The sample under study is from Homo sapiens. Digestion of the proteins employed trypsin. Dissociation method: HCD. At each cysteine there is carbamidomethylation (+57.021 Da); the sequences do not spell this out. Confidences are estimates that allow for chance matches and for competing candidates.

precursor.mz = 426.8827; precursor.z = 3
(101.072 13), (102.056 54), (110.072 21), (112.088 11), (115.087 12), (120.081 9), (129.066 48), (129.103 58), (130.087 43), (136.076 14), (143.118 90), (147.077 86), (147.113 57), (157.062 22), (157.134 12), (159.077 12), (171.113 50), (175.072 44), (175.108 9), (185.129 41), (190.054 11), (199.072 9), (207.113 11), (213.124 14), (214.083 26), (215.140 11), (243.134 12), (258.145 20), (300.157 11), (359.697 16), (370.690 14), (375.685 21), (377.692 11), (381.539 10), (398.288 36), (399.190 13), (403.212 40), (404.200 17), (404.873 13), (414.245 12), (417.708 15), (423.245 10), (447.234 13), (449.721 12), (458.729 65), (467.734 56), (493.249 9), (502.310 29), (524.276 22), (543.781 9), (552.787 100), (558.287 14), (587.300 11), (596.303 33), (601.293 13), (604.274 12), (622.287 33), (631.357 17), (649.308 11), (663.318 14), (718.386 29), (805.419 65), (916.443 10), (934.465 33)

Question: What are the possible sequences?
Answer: SSGLESSEARQK
Assignment confidence: confident

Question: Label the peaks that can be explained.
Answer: 147.113 -> y1, 502.310 -> y4, 631.357 -> y5, 718.386 -> y6, 359.697 -> y6²⁺, 805.419 -> y7, 403.212 -> y7²⁺, 934.465 -> y8, 467.734 -> y8²⁺, 524.276 -> y9²⁺, 552.787 -> y10²⁺, 596.303 -> y11²⁺, 175.072 -> b2, 129.103 -> y1-H2O, 130.087 -> y1-NH3, 258.145 -> y2-NH3, 414.245 -> y3-NH3, 916.443 -> y8-H2O, 458.729 -> y8-H2O²⁺, 543.781 -> y10-H2O²⁺, 587.300 -> y11-H2O²⁺, 157.062 -> b2-H2O, 214.083 -> b3-H2O, 147.077 -> a2, 143.118 -> int(GL-CO), 171.113 -> int(GL), 215.140 -> int(LE-CO), 243.134 -> int(LE), 300.157 -> int(GLE), 101.072 -> immonium Q, 102.056 -> immonium E, 112.088 -> immonium R-NH3

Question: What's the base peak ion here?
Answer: m/z 552.787 is due to y10²⁺, that is, the last 10 residues (GLESSEARQK), charge 2+.

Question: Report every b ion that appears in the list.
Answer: b2.

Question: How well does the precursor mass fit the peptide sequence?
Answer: theoretical_mz=426.8810; error=+4.0 ppm.

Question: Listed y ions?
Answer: y1, y4, y5, y6, y7, y8, y9, y10 and y11.